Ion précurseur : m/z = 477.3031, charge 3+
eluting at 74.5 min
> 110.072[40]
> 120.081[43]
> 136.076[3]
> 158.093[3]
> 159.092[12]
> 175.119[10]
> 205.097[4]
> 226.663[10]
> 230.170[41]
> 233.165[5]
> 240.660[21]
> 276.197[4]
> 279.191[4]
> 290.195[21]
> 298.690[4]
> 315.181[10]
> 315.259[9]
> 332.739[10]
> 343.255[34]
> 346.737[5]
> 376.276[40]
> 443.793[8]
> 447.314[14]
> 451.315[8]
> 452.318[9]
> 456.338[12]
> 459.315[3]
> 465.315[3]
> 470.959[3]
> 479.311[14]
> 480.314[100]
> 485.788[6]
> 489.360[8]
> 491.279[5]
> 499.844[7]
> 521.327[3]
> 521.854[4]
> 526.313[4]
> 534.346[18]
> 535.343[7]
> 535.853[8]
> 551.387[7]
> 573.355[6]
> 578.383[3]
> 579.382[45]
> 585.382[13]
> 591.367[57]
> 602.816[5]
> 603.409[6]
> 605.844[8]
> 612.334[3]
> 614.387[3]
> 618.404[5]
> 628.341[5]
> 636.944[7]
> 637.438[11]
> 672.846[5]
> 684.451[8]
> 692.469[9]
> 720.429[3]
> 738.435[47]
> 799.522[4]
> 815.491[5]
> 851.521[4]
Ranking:
1. (tmt)-LHVIFGGTK(tmt) [99%]
Calculated mass: 1428.8859 Da; Bonds covered: 7 of 8; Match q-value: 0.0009; Source protein: Endoplasmic reticulum transmembrane helix translocase (Atp13a1, Q9EPE9); Position in protein: 378-386; Species: Mus musculus
Fragment assignments: 376.276 [y1], 534.346 [y3], 591.367 [y4], 738.435 [y5], 851.521 [y6], 343.255 [b1], 480.314 [b2], 240.660 [b2^2], 579.382 [b3], 290.195 [b3^2], 692.469 [b4], 346.737 [b4^2], 459.315 [y2-H2O], 573.355 [y4-H2O], 720.429 [y5-H2O], 315.259 [a1], 452.318 [a2], 551.387 [a3], 205.097 [FG internal], 110.072 [imm(H)], 120.081 [imm(F)], 230.170 [intact tag]

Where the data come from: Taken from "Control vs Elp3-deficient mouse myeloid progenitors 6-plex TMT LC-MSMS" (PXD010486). Sample organism: Mus musculus. The study asks how loss of the tRNA-modifying Elongator subunit Elp3 changes the proteome of mouse bone marrow myeloid progenitors. Three pooled control (Elp3fl/fl) and three Elp3-deficient (Elp3fl/fl vav-iCre) samples were labelled with TMT 6-plex, combined and analysed together. Sample conditions: material: bone marrow myeloid progenitor cells (Lineage- Sca1- Kit+); genotypes mixed: control (Elp3 floxed) and Elp3-deficient (Elp3 floxed vav-iCre), 3 each. Digestion was done with trypsin. These spectra were measured on Q Exactive.